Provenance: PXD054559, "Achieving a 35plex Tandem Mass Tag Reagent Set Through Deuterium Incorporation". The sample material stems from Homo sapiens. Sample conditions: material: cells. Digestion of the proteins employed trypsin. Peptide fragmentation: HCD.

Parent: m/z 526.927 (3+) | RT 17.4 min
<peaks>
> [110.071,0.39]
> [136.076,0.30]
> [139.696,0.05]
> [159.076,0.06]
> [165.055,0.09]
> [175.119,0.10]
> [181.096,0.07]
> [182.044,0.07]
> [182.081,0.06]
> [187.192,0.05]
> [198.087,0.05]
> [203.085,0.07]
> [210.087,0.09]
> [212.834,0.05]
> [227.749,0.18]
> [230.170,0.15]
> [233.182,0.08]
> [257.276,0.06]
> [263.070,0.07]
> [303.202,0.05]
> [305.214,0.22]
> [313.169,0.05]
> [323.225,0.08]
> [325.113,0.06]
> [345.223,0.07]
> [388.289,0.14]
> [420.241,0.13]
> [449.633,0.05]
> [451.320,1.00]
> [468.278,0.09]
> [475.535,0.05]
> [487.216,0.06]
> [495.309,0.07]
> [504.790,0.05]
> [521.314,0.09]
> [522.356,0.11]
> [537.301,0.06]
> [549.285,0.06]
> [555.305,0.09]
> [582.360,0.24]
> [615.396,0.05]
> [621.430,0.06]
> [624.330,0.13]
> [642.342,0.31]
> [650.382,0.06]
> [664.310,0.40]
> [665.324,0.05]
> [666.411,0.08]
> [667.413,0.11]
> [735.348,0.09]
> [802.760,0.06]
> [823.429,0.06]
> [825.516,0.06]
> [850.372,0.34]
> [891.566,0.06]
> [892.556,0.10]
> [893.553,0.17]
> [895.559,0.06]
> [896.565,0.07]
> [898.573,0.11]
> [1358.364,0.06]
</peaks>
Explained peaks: 305.214 -> cleaved tag; 420.241 -> b1; 451.320 -> y1; 549.285 -> b2; 582.360 -> y2; 664.310 -> b3; 735.348 -> b4; 850.372 -> b5
Putative peptide: (+304.21)-DEDADM(+15.99)MK(+304.21) (confidence 98%)
Formula: C52[13C]14H109N11[15N]4O24S2; Calculated monoisotopic mass: 1577.7562 Da; Measured neutral mass: 1577.759 Da